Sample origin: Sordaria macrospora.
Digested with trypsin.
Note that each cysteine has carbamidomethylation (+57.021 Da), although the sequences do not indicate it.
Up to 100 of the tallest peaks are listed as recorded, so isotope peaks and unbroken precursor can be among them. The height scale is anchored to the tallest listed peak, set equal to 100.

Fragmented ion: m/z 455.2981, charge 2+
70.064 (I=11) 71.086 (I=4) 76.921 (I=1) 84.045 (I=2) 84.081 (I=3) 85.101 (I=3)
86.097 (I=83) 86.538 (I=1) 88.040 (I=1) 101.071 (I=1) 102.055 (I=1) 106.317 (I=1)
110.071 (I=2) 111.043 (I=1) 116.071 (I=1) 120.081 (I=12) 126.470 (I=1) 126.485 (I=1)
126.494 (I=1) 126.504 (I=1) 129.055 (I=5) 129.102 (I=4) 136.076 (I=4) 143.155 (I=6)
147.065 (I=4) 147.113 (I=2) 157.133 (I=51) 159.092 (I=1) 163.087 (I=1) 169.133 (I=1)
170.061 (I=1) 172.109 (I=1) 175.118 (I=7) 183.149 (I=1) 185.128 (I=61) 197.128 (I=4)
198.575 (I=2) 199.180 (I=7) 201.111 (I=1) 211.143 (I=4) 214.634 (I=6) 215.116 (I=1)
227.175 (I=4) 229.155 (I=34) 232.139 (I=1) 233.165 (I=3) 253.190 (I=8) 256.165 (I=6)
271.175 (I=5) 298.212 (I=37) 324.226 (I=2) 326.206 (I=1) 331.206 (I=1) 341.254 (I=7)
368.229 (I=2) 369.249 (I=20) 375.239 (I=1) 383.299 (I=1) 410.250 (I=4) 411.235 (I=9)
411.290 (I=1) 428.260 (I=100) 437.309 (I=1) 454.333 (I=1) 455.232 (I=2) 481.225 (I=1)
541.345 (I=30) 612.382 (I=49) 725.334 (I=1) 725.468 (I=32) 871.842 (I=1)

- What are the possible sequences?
  - ALLAIPVGR | firm

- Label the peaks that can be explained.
  175.118 = y1 | 232.139 = y2 | 331.206 = y3 | 428.260 = y4 | 214.634 = y4^2+ | 541.345 = y5 | 271.175 = y5^2+ | 612.382 = y6 | 725.468 = y7 | 185.128 = b2 | 298.212 = b3 | 369.249 = b4 | 215.116 = y2-NH3 | 410.250 = y4-H2O | 411.235 = y4-NH3 | 157.133 = a2 | 341.254 = a4 | 169.133 = int. PV-CO | 183.149 = int. IP-CO | 197.128 = int. PV | 199.180 = int. LL-CO | 211.143 = int. IP | 227.175 = int. LL | 70.064 = imm. P | 86.097 = imm. L/I

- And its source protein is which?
  SKI2 protein (SMACR_06856, A0A8S8ZM36), residues 890 to 898.

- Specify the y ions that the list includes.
  y1, y2, y3, y4, y5, y6 and y7.